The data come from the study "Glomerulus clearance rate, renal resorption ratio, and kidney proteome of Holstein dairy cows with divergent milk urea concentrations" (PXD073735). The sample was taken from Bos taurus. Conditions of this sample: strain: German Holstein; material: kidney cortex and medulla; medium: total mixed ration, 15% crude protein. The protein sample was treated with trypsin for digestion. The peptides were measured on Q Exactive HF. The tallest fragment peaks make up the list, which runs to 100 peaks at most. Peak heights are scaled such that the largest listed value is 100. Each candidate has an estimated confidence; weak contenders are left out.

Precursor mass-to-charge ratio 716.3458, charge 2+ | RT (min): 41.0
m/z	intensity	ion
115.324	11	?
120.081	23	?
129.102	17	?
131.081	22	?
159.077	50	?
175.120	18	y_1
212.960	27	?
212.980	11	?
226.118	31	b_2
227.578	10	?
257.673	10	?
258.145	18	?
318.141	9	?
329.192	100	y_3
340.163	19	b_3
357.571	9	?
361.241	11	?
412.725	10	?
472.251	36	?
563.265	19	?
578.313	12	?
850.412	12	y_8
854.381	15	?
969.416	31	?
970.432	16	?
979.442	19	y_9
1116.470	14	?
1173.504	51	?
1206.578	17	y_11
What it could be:
* PQNLESYGVDPGR: 99%
Modifications: none
Explained intensity: 33%
Cleavages seen: 6 of 12
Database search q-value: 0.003
Observed mass: 1430.677 Da